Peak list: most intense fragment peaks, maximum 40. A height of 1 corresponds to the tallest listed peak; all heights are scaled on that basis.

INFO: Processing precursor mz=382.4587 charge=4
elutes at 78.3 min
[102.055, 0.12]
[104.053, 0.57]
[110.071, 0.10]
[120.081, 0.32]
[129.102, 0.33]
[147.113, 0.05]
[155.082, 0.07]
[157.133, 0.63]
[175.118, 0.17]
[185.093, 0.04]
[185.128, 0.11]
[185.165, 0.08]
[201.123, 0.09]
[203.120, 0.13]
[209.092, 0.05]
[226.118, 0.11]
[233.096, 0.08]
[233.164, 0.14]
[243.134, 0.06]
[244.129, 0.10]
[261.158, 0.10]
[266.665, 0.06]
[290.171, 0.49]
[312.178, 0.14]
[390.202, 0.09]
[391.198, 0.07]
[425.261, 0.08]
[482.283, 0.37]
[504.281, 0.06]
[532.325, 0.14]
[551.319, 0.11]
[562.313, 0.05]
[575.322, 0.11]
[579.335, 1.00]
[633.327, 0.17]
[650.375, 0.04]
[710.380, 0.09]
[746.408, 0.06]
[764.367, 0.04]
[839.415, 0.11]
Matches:
- ALDKFIEMPGIHR | 0.99
Molecular formula: C69H111N19O18S; Calculated monoisotopic mass: 1525.8075 Da; Precursor mass error: -1.2 ppm; Share of listed intensity explained: 76%; Bond coverage: 9 of 12; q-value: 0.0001; Residues whose order the peaks leave open: A1-L2, D3-F5
Fragment annotation: imm. E 102.055; imm. M 104.053; imm. H 110.071; imm. F 120.081; internal PG 155.082; a2 157.133; y1 175.118; b2 185.128; internal FI-28 233.164; internal IE 243.134; internal DK 244.129; internal FI 261.158; y5^2+ 290.171; y2 312.178; internal FIE 390.202; internal DKF 391.198; y3 425.261; y4 482.283; internal LDKF 504.281; y5-17 562.313; b5 575.322; y5 579.335; y6 710.380; y7 839.415

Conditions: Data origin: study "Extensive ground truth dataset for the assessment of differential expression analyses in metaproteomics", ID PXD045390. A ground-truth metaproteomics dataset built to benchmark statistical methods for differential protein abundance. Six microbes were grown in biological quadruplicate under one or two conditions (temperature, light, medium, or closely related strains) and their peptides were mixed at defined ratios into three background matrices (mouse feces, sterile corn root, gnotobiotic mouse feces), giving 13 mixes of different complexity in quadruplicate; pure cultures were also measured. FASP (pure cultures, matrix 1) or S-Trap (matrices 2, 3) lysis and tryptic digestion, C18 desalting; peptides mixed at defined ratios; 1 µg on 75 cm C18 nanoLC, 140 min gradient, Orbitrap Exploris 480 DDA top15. Proteins were subjected to digestion with trypsin. The instrument was Orbitrap Exploris 480, and the fragmentation method was HCD.